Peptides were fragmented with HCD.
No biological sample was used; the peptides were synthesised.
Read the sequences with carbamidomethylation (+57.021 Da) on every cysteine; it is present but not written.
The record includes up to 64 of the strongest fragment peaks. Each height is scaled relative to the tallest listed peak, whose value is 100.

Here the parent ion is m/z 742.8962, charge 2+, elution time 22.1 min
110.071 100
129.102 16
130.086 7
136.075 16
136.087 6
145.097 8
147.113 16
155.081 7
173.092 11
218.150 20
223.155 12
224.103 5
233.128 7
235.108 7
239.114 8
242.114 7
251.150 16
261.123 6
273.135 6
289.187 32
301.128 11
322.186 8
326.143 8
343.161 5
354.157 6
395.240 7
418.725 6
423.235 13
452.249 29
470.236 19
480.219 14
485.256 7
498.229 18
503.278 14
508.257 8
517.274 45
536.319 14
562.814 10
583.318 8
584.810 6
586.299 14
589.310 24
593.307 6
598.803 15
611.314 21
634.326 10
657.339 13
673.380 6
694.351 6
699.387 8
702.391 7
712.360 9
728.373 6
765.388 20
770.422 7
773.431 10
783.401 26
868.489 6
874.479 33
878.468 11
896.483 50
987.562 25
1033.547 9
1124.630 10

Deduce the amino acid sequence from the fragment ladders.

With m/z 742.8962 and charge 2+, the precursor has a neutral mass of 1483.778 Da.

y ions, from the C-terminus, starting at water plus a proton (19.018):
y1 147.113: +128.095 = K
y2 218.150: +71.037 = A
y3 289.187: +71.037 = A
y4 452.249: +163.062 = Y
y5 589.310: +137.061 = H
y6 702.391: +113.081 = L/I
y7 773.431: +71.040 = A
y8 874.479: +101.048 = T
y9 987.562: +113.083 = L/I
y10 1124.630: +137.068 = H
From the last y ion up to MH+: 360.16 = an unassigned stretch

b ladder as read from the N-terminus, with a proton (1.007) as the base:
b2 173.092: +172.085 = a gap (could be A + T, in either order)
b? 498.229: +325.137 = an unassigned stretch
b? 611.314: +113.085 = L/I
b? 712.360: +101.046 = T
b? 783.401: +71.041 = A
b? 896.483: +113.082 = L/I
b? 1033.547: +137.064 = H

Between the cleavages of b 173.092 and y 1124.630, by the precursor mass: 188.07 = a gap (could be G + M, or S + T, in either order)

These steps get as far as <172.085><188.07>HLTALHYAAK, leaving the gaps open. Each L may be isoleucine.

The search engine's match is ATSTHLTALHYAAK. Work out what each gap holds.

Gap 172.085 -> AT (172.085)
Gap 188.07 -> ST (188.080)
Whole peptide: calculated 1483.778 Da, measured 1483.778.

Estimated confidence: near certain, 99%
Labelled peaks: [(110.071, "Imm-H"), (129.102, "y1-H2O"), (130.086, "y1-NH3"), (136.075, "Imm-Y"), (145.097, "a2"), (147.113, "y1"), (155.081, "b2-H2O"), (173.092, "b2"), (218.150, "y2"), (223.155, "int. HL-CO"), (235.108, "int. YA"), (239.114, "int. TH"), (242.114, "b3-H2O"), (251.150, "int. HL"), (273.135, "int. HY-CO"), (289.187, "y3"), (301.128, "int. HY"), (322.186, "int. ALH"), (343.161, "b4-H2O"), (423.235, "int. HLTA"), (452.249, "y4"), (470.236, "a5"), (480.219, "b5-H2O"), (498.229, "b5"), (517.274, "b10^2"), (562.814, "y10^2"), (583.318, "a6"), (589.310, "y5"), (593.307, "b6-H2O"), (598.803, "b11^2"), (611.314, "b6"), (634.326, "b12^2"), (694.351, "b7-H2O"), (702.391, "y6"), (712.360, "b7"), (765.388, "b8-H2O"), (773.431, "y7"), (783.401, "b8"), (868.489, "a9"), (874.479, "y8"), (878.468, "b9-H2O"), (896.483, "b9"), (987.562, "y9"), (1033.547, "b10"), (1124.630, "y10")]